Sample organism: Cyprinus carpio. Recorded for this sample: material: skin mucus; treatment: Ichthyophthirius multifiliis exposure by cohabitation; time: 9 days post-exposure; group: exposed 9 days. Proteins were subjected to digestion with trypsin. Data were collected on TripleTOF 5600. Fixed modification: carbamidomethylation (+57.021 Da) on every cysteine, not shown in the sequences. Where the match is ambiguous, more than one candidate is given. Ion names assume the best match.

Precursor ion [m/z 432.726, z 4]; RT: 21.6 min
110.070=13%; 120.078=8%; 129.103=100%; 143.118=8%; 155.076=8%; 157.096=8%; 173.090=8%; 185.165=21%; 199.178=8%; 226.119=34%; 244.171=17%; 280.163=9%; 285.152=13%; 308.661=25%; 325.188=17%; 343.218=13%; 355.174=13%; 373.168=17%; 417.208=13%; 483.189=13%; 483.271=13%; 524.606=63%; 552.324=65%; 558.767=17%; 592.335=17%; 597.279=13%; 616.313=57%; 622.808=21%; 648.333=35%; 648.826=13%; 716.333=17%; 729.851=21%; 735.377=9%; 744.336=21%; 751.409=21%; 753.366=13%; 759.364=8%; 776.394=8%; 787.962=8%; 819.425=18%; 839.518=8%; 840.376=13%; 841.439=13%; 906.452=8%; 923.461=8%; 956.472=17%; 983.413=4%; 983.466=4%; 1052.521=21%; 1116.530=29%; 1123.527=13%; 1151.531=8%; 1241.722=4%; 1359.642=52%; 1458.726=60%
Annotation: 616.31 -> y5, 308.66 -> y5^2, 753.37 -> y6, 1116.53 -> y9, 558.77 -> y9^2, 622.81 -> y10^2, 1359.64 -> y11, 1458.73 -> y12, 729.85 -> y12^2, 524.61 -> y13^3, 157.10 -> b2, 1052.52 -> y9-64, 129.10 -> a2, 226.12 -> int(PQ), 110.07 -> imm. H
Rank 1: GVIVDKEFSHPQM(ox)PK
Reliability: near certain
Mods: oxidation on M13; Matched intensity: 49%; Bond coverage: 7 of 14; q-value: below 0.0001; Order not fixed by the main ion series: G1-V2, E7-S9, P11-K15